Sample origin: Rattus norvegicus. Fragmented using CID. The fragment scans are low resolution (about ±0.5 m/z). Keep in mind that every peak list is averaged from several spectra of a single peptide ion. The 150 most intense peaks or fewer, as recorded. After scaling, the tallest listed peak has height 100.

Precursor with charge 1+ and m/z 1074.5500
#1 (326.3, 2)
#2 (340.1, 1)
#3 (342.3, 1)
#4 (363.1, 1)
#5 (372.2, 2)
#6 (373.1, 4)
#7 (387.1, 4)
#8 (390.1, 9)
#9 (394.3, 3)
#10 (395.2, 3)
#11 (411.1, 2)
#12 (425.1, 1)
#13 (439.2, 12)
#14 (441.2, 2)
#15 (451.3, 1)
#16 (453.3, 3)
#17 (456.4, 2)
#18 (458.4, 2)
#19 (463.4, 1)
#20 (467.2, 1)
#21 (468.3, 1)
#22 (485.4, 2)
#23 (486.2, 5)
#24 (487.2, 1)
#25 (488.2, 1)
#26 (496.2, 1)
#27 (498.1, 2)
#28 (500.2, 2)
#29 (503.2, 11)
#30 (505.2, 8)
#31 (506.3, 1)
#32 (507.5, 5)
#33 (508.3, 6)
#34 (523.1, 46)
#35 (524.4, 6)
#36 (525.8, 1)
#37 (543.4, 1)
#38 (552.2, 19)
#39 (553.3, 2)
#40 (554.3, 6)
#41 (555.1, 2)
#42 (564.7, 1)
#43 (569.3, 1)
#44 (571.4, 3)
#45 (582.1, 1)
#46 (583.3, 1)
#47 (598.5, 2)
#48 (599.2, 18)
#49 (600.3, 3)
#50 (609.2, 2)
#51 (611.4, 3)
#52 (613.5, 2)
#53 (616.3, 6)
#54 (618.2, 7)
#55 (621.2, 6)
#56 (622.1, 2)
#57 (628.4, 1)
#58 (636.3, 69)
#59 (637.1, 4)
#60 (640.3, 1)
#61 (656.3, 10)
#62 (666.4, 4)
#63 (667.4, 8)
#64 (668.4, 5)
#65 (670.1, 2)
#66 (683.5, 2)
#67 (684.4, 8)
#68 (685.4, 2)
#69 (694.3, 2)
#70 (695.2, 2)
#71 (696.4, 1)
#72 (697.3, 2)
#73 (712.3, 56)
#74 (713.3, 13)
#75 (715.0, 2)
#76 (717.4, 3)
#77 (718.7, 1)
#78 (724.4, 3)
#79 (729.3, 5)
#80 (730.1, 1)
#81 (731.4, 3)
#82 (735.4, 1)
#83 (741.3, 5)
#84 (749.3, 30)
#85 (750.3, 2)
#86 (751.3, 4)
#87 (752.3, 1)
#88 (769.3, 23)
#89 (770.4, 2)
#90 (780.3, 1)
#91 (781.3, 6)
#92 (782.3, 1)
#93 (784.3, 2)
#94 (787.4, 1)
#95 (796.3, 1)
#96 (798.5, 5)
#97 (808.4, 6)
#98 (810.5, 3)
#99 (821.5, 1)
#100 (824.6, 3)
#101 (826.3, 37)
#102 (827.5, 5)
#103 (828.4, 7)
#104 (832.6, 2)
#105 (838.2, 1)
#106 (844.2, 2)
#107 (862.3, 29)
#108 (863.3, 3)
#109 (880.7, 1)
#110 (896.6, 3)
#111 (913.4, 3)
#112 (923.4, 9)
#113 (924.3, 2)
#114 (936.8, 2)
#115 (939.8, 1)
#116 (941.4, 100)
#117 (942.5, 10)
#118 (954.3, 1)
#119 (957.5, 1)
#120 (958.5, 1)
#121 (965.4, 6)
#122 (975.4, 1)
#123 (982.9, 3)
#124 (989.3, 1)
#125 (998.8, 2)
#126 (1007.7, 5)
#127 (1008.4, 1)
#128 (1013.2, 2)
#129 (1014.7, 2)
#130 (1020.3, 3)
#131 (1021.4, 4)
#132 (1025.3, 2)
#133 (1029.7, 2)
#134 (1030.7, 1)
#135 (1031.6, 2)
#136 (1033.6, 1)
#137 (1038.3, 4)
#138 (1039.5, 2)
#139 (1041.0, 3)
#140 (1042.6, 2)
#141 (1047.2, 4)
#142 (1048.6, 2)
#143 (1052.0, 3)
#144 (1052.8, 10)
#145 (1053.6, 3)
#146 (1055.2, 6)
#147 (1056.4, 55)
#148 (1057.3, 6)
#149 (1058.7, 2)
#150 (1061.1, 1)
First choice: VLLILC[Carbamidomethyl]GGDD [very high]
Matched intensity: 57%; Bonds covered: 8 of 9; From protein: Annexin A4 (Anxa4, P55260); Stretches of unproven order: V1-L2
Marked peaks: y5 = 523.1; y6 = 636.3; y7 = 749.3; y8 = 862.3; b4 = 439.2; b5 = 552.2; b6 = 712.3; b7 = 769.3; b8 = 826.3; b9 = 941.4; b9-H2O = 923.4; a6 = 684.4; precursor-H2O = 1056.4; b5 isotope = 553.3; b6 isotope = 713.3; y7 isotope = 750.3; b7 isotope = 770.4; y8 isotope = 863.3; b9-H2O isotope = 924.3; b9 isotope = 942.5